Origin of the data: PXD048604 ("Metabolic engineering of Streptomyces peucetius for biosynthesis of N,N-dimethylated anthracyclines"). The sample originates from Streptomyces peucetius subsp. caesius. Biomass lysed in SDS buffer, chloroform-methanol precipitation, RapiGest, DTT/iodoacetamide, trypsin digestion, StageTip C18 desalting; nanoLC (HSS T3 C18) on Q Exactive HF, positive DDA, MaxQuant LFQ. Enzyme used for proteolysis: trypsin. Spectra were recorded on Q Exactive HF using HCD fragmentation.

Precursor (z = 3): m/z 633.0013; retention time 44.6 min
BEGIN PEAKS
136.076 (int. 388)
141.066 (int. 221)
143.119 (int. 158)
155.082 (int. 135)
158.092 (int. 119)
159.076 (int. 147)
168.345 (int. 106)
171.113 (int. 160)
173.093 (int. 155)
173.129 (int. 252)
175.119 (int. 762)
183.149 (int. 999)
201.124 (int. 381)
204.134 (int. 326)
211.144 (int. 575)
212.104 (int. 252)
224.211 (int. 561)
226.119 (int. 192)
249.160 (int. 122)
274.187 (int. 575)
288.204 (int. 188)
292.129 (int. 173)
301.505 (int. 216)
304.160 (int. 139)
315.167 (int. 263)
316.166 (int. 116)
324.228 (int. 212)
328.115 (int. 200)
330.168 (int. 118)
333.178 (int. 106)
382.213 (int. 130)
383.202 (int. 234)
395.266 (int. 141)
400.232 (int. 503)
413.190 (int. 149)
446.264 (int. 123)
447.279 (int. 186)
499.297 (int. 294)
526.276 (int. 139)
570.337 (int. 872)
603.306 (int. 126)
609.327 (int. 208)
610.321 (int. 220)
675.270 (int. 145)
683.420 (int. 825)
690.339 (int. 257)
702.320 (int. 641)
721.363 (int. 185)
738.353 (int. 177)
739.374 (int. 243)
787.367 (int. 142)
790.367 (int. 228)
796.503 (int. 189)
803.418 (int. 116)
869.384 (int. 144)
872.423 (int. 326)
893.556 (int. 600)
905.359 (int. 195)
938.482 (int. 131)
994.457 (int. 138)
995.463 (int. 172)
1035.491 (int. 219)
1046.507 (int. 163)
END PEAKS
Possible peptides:
1. AEDKC(+57.02)ATEVPLLAVPQR	near certain
Formula: C81H137N23O27S
Theoretical neutral mass: 1895.9775 Da
Bonds covered: 9 of 16
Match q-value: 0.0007
Order not fixed by the main ion series: A1-A6, T7-E8, P15-Q16
Fragment annotation: {"570.337": "y5", "683.420": "y6", "175.119": "y1", "893.556": "y8", "400.232": "y3", "499.297": "y4", "383.202": "y3-NH3", "324.228": "int(PLL)", "905.359": "b8", "796.503": "y7", "447.279": "y8^2", "173.093": "a2", "675.270": "b6", "395.266": "int(PLLA)", "158.092": "y1-NH3", "330.168": "int(TEV)"}
Probable second peptide in the scan: AFGHISTGGGASLEYLEGK [z=3] - y2 204.134, y3 333.178, b4 413.190, b5 526.276, y5 609.327, y8 938.482